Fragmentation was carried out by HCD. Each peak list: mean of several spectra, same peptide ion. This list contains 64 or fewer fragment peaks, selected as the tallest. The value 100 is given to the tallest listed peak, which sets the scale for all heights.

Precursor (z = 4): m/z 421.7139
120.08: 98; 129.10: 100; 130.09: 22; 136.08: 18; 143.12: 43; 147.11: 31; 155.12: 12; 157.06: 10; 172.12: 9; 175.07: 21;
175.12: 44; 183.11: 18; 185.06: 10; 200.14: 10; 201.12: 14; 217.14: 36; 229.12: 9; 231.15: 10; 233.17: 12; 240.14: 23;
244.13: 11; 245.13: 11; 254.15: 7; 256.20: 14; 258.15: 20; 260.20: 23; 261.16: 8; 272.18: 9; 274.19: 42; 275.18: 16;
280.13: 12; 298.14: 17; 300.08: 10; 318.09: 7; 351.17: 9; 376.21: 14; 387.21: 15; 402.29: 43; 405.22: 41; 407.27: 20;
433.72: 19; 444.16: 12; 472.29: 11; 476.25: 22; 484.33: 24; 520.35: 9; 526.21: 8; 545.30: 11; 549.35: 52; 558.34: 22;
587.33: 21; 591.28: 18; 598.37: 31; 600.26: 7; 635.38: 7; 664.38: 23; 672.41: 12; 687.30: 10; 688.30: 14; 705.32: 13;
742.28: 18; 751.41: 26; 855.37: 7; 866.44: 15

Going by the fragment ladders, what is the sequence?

With a charge of 4+, the precursor at m/z 421.7139 amounts to 1682.826 Da as a neutral molecule.

From a start of water plus a proton (19.018), the y ions read from the C-terminal end:
y1 175.12: +156.10 = R
y2 274.19: +99.07 = V
y3 402.29: +128.10 = K
y4 549.35: +147.06 = F
y5 664.38: +115.03 = D
y6 751.41: +87.03 = S
y7 866.44: +115.03 = D
Remainder from the last y ion to MH+: 817.39 = an unassigned stretch

b ions read from the N-terminal end; the starting point is a proton (1.007):
b2 258.15: +257.14 = maybe E + K, or R + T; order not shown
b3 405.22: +147.07 = F
b4 476.25: +71.03 = A
b5 591.28: +115.03 = D
b6 705.32: +114.04 = N

Between the cleavages of b 705.32 and y 866.44, by the precursor mass: 113.08 = L/I

These singly charged ions give only part of the sequence: <257.14>FADNLDSDFKVR. L = Leu or Ile.

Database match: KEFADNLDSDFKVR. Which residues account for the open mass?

The gap of 257.14 is KE, calculated 257.138.
The whole peptide comes to 1682.826 Da, against 1682.826 measured.

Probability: 0.99
Marked peaks: y1 175.12; y2 274.19; y3 402.29; y4 549.35; y4++ 275.18; y5 664.38; y6 751.41; y6++ 376.21; y7 866.44; y7++ 433.72; b2 258.15; b3 405.22; b4 476.25; b5 591.28; b6 705.32; b2-H2O 240.14; b3-H2O 387.21; b6-NH3 688.30; int LD-CO 201.12; int LD 229.12; int DSD-H2O 300.08; int DSD 318.09; imm F 120.08